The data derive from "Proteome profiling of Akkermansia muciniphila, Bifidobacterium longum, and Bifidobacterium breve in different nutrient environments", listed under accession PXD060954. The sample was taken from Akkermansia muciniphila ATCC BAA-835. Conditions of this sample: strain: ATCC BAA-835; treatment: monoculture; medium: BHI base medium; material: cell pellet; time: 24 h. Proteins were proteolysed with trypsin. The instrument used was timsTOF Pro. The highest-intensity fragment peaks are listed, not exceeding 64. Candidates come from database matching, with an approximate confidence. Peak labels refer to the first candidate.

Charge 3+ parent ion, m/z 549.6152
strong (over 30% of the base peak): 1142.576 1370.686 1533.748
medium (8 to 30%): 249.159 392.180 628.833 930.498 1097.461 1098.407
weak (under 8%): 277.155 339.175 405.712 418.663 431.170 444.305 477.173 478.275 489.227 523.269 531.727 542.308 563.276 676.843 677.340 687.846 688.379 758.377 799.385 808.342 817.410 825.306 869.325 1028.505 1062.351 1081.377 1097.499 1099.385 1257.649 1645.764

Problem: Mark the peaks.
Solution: 444.305 y3; 688.379 y5; 817.410 y6; 930.498 y7; 523.269 y8++; 1142.576 y9; 1370.686 y11; 1533.748 y12; 277.155 b2; 392.180 b3; 542.308 y4-NH3; 1028.505 y8-NH3; 563.276 y9-NH3++; 676.843 y11-H2O++; 677.340 y11-NH3++; 758.377 y12-H2O++; 249.159 a2

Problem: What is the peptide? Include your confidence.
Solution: LYDLPDIEEDLRR (confidence 0.99)